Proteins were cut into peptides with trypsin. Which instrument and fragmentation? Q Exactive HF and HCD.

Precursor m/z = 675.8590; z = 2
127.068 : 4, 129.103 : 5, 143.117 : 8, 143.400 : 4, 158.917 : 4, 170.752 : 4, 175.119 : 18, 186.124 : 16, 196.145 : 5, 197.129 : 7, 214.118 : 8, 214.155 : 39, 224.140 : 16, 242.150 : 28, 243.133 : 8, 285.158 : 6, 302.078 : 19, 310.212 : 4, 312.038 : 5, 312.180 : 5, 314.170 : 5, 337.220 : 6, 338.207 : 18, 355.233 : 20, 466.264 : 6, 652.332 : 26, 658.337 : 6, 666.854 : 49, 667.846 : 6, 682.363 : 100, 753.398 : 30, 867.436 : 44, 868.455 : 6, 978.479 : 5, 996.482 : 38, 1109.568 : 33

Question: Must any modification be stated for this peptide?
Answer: No, there is none to report.

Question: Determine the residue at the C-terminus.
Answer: Residue: arginine (R).

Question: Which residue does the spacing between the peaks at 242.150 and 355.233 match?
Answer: The observed gap, 113.083, agrees with the residue mass of leucine or isoleucine (L/I), 113.084.

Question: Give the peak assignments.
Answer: 682.363 is y_6 | 666.854 is precursor-18^2+ | 867.436 is y_8 | 214.155 is a_2 | 996.482 is y_9 | 1109.568 is y_10 | 753.398 is y_7 | 242.150 is b_2 | 652.332 is b_6-17 | 355.233 is b_3 | 338.207 is b_3-17 | 175.119 is y_1 | 224.140 is b_2-18 | 243.133 is internal LE | 466.264 is b_4-18 | 337.220 is b_3-18 | 312.180 is y_2 | 978.479 is y_9-18

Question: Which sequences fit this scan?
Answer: QLLENAPTTAHR
Assignment confidence: 99%